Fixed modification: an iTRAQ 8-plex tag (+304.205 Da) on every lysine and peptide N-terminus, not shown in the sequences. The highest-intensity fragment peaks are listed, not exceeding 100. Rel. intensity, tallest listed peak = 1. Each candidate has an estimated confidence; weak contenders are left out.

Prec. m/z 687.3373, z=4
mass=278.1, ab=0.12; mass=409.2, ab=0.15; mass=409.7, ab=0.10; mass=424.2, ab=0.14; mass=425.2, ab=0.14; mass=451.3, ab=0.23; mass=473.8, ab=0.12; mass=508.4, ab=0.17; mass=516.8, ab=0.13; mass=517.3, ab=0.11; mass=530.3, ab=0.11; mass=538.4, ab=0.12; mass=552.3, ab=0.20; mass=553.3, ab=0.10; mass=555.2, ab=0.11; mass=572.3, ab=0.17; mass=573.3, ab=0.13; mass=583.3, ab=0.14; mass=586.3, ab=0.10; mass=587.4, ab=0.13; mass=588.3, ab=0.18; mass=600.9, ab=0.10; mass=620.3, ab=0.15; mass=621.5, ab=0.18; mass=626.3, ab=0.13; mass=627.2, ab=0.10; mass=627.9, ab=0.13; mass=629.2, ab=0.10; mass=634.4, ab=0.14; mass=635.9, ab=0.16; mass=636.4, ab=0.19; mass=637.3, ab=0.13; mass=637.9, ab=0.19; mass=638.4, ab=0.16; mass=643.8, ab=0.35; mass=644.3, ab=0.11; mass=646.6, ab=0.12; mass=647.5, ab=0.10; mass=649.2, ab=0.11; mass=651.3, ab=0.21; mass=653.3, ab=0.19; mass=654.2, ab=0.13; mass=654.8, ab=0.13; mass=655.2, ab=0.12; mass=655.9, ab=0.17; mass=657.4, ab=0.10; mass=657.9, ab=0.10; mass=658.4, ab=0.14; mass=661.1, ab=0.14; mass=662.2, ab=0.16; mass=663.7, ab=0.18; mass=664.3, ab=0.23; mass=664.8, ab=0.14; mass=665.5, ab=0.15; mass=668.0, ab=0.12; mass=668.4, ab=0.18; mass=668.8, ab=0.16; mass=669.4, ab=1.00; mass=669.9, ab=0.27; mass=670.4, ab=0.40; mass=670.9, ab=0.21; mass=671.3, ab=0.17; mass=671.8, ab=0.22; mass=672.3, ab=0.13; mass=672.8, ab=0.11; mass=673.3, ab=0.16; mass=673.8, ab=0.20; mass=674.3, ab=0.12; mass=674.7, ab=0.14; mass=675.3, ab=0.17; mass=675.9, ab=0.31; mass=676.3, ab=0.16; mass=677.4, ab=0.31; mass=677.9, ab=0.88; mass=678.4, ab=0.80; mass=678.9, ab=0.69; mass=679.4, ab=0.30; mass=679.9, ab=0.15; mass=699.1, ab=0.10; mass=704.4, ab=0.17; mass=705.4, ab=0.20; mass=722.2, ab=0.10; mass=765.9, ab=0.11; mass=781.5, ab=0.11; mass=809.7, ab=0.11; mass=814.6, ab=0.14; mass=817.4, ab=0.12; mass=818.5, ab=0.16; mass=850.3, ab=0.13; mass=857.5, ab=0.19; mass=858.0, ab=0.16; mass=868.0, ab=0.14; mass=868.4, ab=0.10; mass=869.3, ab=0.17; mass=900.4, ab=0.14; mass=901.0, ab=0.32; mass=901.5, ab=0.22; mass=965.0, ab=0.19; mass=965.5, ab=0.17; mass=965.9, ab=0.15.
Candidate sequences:
  VDN(+0.98)ALQSGN(+0.98)SQESVTEQDSK - outside chance, 30%
  VDN(+0.98)ALQSGNSQ(+0.98)ESVTEQDSK - outside chance, 25%
  VDN(+0.98)ALQSGNSQESVTEQDSK with an M+1 precursor - outside chance, 10%
  VDNALQ(+0.98)SGN(+0.98)SQESVTEQDSK - outside chance, 10%
Neutral mass: 2745.320 Da
Fragment matches under the best match:
- 451.3: y1
- 538.4: y2
- 634.4: b3
- 653.3: y3
- 705.4: b4
- 781.5: y4
- 818.5: b5
- 857.5: y13^2
- 901.0: y14^2
- 965.0: y15^2

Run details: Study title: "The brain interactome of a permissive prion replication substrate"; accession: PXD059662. Sample: Mus musculus. Recorded for this sample: material: brain; treatment: in vivo formaldehyde crosslinking (transcardiac perfusion); extract: anti-PrP immunoprecipitation eluate (HuM-D18 Fab), tryptic peptides. Proteolysis: trypsin. Instrument: Orbitrap Fusion, CID. Low-resolution MS/MS; allow 0.5 m/z on fragment masses.